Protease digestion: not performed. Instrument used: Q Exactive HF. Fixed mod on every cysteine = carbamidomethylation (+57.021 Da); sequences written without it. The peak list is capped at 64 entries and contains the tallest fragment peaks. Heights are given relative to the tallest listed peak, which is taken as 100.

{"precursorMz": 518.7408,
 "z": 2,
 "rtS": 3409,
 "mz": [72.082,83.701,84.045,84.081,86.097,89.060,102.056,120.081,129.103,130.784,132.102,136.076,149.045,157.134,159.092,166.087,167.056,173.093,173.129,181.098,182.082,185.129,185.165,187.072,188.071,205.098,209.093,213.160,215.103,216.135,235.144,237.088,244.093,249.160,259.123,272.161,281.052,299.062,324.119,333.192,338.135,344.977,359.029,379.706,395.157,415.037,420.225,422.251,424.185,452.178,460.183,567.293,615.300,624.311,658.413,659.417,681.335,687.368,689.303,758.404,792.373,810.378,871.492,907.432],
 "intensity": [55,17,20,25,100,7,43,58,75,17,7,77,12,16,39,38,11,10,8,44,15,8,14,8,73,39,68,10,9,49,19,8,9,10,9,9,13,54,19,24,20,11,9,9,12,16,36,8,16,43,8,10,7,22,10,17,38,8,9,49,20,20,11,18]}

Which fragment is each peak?
205.098: y1; 333.192: y2; 420.225: y3; 567.293: y4; 624.311: y5; 681.335: y6; 810.378: y7; 907.432: y8; 792.373: y7-H2O; 209.093: b2-H2O; 338.135: b3-H2O; 395.157: b4-H2O; 452.178: b5-H2O; 102.056: a1; 244.093: internal-EGG; 84.045: immonium E-H2O; 84.081: immonium K-NH3; 120.081: immonium F; 159.092: immonium W

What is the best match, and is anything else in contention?
EPEGGFSKW, almost certain

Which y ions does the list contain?
y1, y2, y3, y4, y5, y6, y7 and y8.

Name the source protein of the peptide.
Liprin-beta-2 (PPFIBP2, Q8ND30), residues 334 to 342.

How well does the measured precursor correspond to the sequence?
Theoretical m/z = 518.7404, thus error = +0.9 ppm.

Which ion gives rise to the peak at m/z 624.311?
For m/z 624.311, the assignment is y5: the last 5 residues (GFSKW), charge 1+.